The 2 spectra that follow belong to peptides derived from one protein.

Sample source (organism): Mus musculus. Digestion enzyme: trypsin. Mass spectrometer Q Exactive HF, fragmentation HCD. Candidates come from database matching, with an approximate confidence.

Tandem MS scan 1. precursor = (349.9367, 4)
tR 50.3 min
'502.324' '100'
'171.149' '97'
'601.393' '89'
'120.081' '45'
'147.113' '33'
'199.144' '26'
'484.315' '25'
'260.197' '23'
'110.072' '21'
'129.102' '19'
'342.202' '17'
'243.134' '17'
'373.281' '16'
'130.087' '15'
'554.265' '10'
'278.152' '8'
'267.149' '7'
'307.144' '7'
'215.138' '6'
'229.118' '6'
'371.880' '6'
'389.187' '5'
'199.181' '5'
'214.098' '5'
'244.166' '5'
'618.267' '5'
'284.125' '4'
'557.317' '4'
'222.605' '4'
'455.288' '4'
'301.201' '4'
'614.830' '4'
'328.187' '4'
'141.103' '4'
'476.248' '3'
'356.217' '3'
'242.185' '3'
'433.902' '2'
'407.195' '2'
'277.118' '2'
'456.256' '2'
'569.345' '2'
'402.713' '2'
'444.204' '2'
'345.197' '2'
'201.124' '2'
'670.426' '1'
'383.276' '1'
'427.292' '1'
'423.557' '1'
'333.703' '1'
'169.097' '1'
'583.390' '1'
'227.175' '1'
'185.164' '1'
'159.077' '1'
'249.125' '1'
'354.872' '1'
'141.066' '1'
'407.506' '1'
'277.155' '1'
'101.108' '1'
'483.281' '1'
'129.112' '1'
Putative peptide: PADLRIISSHGCK
Conf.: high
Next best: none
Ion assignments:
'502.324' '100' [?]
'171.149' '97' [?]
'601.393' '89' [?]
'120.081' '45' [?]
'147.113' '33' [y1]
'199.144' '26' [?]
'484.315' '25' [?]
'260.197' '23' [?]
'110.072' '21' [imm. H]
'129.102' '19' [y1-H2O]
'342.202' '17' [?]
'243.134' '17' [?]
'373.281' '16' [?]
'130.087' '15' [y1-NH3]
'554.265' '10' [?]
'278.152' '8' [?]
'267.149' '7' [?]
'307.144' '7' [y3]
'215.138' '6' [?]
'229.118' '6' [?]
'371.880' '6' [y10 3+]
'389.187' '5' [?]
'199.181' '5' [?]
'214.098' '5' [?]
'244.166' '5' [?]
'618.267' '5' [y6]
'284.125' '4' [b3]
'557.317' '4' [y10 2+]
'222.605' '4' [y4 2+]
'455.288' '4' [?]
'301.201' '4' [?]
'614.830' '4' [y11 2+]
'328.187' '4' [?]
'141.103' '4' [a2]
'476.248' '3' [?]
'356.217' '3' [?]
'242.185' '3' [?]
'433.902' '2' [y12 3+]
'407.195' '2' [?]
'277.118' '2' [?]
'456.256' '2' [?]
'569.345' '2' [?]
'402.713' '2' [?]
'444.204' '2' [y4]
'345.197' '2' [?]
'201.124' '2' [?]
'670.426' '1' [?]
'383.276' '1' [?]
'427.292' '1' [?]
'423.557' '1' [?]
'333.703' '1' [b6 2+]
'169.097' '1' [b2]
'583.390' '1' [?]
'227.175' '1' [?]
'185.164' '1' [?]
'159.077' '1' [?]
'249.125' '1' [?]
'354.872' '1' [?]
'141.066' '1' [?]
'407.506' '1' [?]
'277.155' '1' [b5 2+]
'101.108' '1' [imm. K]
'483.281' '1' [?]
'129.112' '1' [?]

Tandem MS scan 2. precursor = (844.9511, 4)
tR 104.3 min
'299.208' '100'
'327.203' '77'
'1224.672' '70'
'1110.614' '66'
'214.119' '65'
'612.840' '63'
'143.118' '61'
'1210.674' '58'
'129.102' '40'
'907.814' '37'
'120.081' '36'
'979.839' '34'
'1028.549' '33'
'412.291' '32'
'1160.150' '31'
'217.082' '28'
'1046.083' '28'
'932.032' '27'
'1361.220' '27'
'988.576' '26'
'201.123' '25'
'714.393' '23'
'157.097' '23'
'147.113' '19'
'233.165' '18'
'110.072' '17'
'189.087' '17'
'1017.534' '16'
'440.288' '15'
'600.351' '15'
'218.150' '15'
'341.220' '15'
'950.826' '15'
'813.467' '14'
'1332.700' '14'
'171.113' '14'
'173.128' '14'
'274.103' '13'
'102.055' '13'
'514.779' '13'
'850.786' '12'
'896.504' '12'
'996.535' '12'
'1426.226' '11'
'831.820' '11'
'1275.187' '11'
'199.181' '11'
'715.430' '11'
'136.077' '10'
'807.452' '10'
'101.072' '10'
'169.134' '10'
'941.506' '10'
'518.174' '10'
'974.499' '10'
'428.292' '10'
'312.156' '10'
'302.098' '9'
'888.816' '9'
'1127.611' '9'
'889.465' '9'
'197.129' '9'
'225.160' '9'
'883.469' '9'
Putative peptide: GVGIISEGN[+0.9840]ETVEDIAARLNIPVSQVNPREAK
Conf.: high
Next best: none
Ion assignments:
'299.208' '100' [a4]
'327.203' '77' [b4]
'1224.672' '70' [y11]
'1110.614' '66' [y20 2+]
'214.119' '65' [b3]
'612.840' '63' [y11 2+]
'143.118' '61' [int. GI-CO]
'1210.674' '58' [y22 2+]
'129.102' '40' [a2]
'907.814' '37' [y25 3+]
'120.081' '36' [?]
'979.839' '34' [y27 3+]
'1028.549' '33' [y9]
'412.291' '32' [a5]
'1160.150' '31' [y21 2+]
'217.082' '28' [int. SE]
'1046.083' '28' [y19 2+]
'932.032' '27' [y17 2+]
'1361.220' '27' [y25 2+]
'988.576' '26' [y18 2+]
'201.123' '25' [y2-NH3]
'714.393' '23' [y6]
'157.097' '23' [b2]
'147.113' '19' [y1]
'233.165' '18' [?]
'110.072' '17' [?]
'189.087' '17' [int. SE-CO]
'1017.534' '16' [y28 3+]
'440.288' '15' [b5]
'600.351' '15' [y5]
'218.150' '15' [y2]
'341.220' '15' [int. LNI]
'950.826' '15' [y26 3+]
'813.467' '14' [y7]
'1332.700' '14' [y24 2+]
'171.113' '14' [int. GI]
'173.128' '14' [?]
'274.103' '13' [int. SEG]
'102.055' '13' [imm. E]
'514.779' '13' [y9 2+]
'850.786' '12' [?]
'896.504' '12' [y16 2+]
'996.535' '12' [?]
'1426.226' '11' [?]
'831.820' '11' [?]
'1275.187' '11' [y23 2+]
'199.181' '11' [?]
'715.430' '11' [?]
'136.077' '10' [?]
'807.452' '10' [y22 3+]
'101.072' '10' [imm. Q]
'169.134' '10' [int. PV-CO]
'941.506' '10' [y8]
'518.174' '10' [?]
'974.499' '10' [?]
'428.292' '10' [?]
'312.156' '10' [?]
'302.098' '9' [int. EGN[+0.9840]]
'888.816' '9' [y24 3+]
'1127.611' '9' [y10]
'889.465' '9' [?]
'197.129' '9' [int. PV]
'225.160' '9' [?]
'883.469' '9' [?]

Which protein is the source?
Sodium/potassium-transporting ATPase subunit alpha-2 (Atp1a2, Q6PIE5).

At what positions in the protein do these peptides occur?
PADLRIISSHGCK (198-210), GVGIISEGNETVEDIAARLNIPVSQVNPREAK (627-658).

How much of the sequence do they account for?
Covered: 45 of 1020 residues = 4%.